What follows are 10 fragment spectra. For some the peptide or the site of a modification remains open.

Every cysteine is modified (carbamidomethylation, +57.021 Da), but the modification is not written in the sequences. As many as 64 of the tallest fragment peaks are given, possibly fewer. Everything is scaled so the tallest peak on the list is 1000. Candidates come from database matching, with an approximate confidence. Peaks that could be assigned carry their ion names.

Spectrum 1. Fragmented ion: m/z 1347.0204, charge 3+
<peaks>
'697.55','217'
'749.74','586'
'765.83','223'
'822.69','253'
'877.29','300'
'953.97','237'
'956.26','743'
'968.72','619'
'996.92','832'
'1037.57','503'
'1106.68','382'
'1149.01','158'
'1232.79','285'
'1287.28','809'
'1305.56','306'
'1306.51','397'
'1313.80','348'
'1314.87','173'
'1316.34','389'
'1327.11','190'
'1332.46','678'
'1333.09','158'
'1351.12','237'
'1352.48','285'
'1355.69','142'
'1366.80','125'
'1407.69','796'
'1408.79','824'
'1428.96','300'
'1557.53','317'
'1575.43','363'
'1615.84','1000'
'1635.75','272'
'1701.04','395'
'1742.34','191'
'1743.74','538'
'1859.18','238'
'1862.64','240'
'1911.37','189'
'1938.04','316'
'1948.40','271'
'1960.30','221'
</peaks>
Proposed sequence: no confident match
Neutral mass: 4038.039 Da

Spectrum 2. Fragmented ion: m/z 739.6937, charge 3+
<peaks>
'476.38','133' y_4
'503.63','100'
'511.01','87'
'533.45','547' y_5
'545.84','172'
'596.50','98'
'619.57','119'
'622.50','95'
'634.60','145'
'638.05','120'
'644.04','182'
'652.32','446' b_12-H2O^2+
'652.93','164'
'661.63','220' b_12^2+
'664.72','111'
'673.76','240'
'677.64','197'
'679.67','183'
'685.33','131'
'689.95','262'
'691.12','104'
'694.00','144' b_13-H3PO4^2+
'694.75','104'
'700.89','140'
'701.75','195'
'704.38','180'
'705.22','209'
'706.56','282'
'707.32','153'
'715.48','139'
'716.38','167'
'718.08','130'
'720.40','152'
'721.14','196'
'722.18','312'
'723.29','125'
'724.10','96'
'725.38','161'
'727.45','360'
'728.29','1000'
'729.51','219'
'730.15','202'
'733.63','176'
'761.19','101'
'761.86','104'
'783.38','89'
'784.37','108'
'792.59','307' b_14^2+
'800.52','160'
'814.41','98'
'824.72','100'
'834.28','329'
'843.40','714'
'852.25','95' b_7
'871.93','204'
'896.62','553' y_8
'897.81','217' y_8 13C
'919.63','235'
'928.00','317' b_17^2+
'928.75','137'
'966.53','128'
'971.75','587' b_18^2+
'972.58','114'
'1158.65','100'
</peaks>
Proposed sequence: GRS(ph)EVENPGTTLYVTGLSTR
Probability: 75%
Could also be: GRSEVENPGT(ph)TLYVTGLSTR (confidence 15%); GRSEVENPGTT(ph)LYVTGLSTR (confidence 5%)
Neutral mass: 2216.059 Da

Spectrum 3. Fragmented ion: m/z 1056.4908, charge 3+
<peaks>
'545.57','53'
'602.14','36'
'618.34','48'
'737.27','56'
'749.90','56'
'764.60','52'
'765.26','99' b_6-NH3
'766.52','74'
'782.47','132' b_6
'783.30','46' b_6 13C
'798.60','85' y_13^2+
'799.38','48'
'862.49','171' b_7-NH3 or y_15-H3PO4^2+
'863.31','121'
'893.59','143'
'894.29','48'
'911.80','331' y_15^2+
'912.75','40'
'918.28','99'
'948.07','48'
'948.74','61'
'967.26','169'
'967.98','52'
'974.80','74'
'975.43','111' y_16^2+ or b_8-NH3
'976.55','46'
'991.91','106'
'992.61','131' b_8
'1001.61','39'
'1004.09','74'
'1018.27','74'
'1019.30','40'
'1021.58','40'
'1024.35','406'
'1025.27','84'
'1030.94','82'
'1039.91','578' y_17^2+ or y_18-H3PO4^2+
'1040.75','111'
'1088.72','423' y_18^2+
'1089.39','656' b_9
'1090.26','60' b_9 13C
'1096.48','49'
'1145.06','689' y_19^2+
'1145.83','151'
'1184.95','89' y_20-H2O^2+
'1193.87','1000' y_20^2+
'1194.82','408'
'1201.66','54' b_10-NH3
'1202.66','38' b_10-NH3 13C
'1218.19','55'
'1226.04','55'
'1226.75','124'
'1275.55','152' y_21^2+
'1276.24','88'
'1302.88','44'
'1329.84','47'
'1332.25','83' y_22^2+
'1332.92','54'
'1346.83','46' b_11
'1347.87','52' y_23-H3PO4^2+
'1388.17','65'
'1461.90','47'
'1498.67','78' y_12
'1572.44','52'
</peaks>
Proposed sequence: FVEENYPLPEQPEPLSEDDS(ph)VKELQR
Probability: 60%
Could also be: FVEENYPLPEQPEPLS(ph)EDDSVKELQR (confidence 40%)
Neutral mass: 3166.451 Da

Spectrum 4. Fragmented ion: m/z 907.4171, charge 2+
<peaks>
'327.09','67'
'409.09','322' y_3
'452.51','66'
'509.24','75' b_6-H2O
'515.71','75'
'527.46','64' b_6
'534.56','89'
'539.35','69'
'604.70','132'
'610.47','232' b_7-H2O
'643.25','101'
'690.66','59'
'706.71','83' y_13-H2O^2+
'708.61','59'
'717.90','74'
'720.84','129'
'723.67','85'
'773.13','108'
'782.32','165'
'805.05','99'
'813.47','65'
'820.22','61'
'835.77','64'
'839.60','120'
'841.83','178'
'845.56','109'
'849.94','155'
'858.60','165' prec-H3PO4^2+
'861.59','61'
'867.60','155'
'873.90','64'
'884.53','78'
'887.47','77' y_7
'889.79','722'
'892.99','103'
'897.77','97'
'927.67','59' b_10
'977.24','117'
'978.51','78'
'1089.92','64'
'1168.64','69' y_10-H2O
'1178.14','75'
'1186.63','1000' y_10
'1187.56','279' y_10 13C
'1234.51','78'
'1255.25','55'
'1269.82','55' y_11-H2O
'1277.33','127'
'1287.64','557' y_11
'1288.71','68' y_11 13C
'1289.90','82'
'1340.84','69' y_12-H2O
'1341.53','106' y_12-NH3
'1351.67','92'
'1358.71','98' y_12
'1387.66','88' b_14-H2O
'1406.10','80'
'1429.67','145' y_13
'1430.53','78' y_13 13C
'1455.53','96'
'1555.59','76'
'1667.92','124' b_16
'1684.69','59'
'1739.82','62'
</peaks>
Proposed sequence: EAALAATPSDS(ph)PTIFDK
Probability: 95%
Modified residues: phosphorylation on S11
Monoisotopic mass: 1812.8183 Da
Cleavages seen: 7 of 16
Neutral mass: 1812.820 Da
Residues whose order the peaks leave open: E1-L4, P8-D10, S11-I14, F15-D16

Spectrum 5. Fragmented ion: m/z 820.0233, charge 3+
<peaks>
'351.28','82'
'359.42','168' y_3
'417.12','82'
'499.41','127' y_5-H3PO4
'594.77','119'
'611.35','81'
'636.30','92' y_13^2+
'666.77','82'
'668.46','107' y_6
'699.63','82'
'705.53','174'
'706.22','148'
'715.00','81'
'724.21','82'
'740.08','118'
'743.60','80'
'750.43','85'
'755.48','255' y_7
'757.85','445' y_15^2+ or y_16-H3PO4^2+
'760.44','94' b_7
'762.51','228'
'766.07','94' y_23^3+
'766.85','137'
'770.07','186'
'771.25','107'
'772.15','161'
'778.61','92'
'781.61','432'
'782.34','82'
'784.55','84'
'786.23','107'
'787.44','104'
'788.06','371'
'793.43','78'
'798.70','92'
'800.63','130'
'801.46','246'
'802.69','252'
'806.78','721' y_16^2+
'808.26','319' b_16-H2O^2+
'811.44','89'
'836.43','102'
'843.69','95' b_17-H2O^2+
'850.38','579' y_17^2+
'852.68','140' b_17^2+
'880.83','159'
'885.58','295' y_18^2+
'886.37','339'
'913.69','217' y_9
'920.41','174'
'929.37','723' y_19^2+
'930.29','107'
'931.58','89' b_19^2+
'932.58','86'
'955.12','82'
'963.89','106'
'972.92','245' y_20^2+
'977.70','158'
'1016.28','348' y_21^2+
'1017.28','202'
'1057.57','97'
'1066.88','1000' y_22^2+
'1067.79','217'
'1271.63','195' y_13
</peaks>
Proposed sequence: YYTSSSASPSRPSSSSASAAS(ph)PSR
Probability: 90%
Modified residues: phosphorylation on S21
Monoisotopic mass: 2457.0445 Da
Cleavages seen: 14 of 23
Neutral mass: 2457.048 Da
Residues whose order the peaks leave open: P9-R11, P12-S15, S16-A17, A20-S21, P22-R24

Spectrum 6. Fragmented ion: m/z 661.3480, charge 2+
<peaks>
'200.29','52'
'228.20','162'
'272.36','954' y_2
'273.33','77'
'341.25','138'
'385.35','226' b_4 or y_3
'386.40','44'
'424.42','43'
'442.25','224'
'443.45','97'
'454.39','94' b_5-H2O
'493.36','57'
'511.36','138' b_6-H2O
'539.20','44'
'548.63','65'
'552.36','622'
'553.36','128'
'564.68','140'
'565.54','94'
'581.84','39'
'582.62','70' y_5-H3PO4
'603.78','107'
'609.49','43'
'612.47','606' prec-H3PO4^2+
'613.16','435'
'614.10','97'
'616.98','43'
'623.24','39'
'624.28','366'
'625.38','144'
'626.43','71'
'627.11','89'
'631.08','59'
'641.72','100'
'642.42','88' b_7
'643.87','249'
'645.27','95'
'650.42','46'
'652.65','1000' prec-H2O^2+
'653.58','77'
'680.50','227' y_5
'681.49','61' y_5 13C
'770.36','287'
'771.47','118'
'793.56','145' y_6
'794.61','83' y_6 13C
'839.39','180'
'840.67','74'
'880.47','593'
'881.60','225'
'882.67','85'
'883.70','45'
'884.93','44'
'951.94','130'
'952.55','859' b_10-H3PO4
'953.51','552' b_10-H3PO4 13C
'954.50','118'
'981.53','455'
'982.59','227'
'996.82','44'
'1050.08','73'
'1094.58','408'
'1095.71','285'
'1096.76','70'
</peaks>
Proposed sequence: GLVDSGIS(ph)KIPR
Probability: 99%
Modified residues: phosphorylation on S8
Monoisotopic mass: 1320.6803 Da
Cleavages seen: 3 of 11
Neutral mass: 1320.681 Da
Residues whose order the peaks leave open: G1-G6, S8-I10, P11-R12

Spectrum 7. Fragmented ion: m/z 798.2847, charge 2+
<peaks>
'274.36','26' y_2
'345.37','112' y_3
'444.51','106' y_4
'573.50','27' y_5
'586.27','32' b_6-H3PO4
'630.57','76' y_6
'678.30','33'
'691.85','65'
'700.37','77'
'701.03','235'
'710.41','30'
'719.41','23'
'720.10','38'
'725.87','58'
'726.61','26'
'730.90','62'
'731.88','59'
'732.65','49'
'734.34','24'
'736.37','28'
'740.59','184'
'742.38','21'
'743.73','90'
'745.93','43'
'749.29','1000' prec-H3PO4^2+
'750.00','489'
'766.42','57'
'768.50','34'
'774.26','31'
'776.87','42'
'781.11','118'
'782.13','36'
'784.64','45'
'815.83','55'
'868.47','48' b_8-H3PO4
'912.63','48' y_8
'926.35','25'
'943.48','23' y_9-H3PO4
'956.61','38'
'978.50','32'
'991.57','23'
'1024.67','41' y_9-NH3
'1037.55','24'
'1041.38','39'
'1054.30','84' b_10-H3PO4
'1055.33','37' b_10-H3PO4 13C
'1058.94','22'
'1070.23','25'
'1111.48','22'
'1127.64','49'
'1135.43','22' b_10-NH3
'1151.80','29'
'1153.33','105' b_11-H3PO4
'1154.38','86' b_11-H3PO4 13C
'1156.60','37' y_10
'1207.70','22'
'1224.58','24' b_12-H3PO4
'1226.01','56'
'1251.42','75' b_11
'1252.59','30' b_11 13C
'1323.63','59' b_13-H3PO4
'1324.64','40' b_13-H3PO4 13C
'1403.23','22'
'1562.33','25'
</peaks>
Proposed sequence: S(ph)GQSDES(ph)DGEVAVR
Probability: 65%
Could also be: SGQS(ph)DES(ph)DGEVAVR (confidence 35%)
Neutral mass: 1594.555 Da

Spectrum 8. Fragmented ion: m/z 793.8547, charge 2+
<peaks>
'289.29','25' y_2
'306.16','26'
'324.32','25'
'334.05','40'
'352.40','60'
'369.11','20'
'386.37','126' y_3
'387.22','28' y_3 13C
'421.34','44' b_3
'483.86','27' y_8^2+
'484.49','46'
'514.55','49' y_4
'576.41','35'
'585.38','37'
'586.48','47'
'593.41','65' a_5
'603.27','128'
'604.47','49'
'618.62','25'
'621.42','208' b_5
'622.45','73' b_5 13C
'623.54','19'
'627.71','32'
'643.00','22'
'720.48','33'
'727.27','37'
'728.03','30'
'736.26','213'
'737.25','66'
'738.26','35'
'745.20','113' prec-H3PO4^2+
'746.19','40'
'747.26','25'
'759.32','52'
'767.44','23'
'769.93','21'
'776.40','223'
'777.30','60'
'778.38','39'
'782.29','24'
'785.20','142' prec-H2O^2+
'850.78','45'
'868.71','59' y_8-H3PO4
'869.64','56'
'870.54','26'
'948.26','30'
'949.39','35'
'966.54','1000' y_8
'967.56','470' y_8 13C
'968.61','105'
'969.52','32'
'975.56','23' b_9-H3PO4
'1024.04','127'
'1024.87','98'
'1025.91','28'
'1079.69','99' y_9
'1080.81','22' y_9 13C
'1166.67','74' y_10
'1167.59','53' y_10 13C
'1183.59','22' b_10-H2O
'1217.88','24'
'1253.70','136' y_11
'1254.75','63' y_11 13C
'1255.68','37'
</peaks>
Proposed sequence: WFSSLPSS(ph)TQPNR
Probability: 60%
Could also be: WFSSLPSST(ph)QPNR (confidence 25%); WFSSLPS(ph)STQPNR (confidence 10%)
Neutral mass: 1585.695 Da

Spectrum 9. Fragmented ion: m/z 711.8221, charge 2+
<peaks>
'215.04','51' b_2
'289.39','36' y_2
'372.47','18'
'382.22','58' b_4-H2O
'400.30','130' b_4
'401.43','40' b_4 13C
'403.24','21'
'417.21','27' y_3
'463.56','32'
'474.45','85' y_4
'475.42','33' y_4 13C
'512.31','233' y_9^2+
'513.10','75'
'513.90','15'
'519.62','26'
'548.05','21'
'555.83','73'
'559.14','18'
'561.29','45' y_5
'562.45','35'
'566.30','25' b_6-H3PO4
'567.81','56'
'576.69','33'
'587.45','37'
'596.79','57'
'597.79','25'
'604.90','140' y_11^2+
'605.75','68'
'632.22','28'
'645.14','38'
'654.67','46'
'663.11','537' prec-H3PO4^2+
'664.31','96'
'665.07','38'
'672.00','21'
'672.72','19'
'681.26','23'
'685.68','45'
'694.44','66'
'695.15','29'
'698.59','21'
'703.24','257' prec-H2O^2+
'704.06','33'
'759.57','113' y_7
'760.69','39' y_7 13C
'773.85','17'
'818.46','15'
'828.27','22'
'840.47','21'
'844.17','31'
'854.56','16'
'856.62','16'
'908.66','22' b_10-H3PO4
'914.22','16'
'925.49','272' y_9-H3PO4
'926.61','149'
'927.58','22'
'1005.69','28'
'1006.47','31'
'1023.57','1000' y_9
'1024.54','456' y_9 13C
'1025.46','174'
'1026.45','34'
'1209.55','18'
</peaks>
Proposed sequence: TLGQPS(ph)PTSGQNR
Probability: 98%
Modified residues: phosphorylation on S6
Monoisotopic mass: 1421.6300 Da
Cleavages seen: 7 of 12
Neutral mass: 1421.630 Da
Residues whose order the peaks leave open: T1-L2, G3-Q4, P5-S6, P7-T8, N12-R13

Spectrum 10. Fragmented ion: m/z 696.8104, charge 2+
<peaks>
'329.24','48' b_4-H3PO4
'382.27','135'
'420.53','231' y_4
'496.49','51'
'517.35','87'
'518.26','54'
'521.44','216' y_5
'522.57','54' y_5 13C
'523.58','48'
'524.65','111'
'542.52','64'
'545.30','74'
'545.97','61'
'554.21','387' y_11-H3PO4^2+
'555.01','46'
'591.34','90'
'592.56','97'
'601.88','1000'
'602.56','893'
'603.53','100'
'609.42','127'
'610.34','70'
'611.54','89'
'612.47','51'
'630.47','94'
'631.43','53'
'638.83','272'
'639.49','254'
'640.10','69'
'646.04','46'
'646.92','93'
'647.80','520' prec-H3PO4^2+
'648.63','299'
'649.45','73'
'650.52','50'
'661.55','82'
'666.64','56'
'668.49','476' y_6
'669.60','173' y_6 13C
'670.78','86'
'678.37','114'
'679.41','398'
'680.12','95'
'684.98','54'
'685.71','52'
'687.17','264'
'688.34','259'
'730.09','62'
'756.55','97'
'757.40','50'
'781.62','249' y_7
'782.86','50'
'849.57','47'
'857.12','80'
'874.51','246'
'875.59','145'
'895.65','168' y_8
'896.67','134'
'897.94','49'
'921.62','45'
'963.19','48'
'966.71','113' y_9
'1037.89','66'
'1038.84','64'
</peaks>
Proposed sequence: TSS(ph)AANLFTGSTR
Probability: 70%
Could also be: TS(ph)SAANLFTGSTR (confidence 15%); T(ph)SSAANLFTGSTR (confidence 10%)
Neutral mass: 1391.606 Da

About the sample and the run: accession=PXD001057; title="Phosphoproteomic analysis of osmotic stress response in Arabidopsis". The sample is from Arabidopsis thaliana. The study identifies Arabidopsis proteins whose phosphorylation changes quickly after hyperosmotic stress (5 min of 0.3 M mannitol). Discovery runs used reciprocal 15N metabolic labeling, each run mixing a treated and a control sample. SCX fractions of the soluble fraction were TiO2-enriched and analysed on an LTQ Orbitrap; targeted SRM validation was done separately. Acquisition instrument: LTQ Orbitrap. Expect fragment mass errors of up to 0.5 m/z.